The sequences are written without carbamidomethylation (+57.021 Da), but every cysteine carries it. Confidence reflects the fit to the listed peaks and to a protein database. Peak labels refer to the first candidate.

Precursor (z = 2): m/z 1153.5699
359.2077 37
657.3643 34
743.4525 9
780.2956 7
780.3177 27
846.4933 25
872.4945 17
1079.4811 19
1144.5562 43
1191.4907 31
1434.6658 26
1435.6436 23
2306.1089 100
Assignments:
- y3, 359.2077
- y6, 780.3177
- b9, 872.4945
- y9, 1079.4811
- prec-H2O²⁺, 1144.5562
- y12, 1434.6658
Candidates, best first:
1. AIEGAVLFALNQGEICTCPSR: 0.60
Neutral mass: 2305.125 Da

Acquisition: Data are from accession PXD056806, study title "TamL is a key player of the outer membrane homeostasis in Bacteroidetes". The sample was sourced from Flavobacterium johnsoniae. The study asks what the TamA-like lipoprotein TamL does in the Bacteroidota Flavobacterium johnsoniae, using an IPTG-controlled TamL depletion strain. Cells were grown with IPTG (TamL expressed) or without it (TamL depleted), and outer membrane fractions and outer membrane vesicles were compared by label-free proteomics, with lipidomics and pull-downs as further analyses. Protein digestion was performed with trypsin. Run on timsTOF Pro.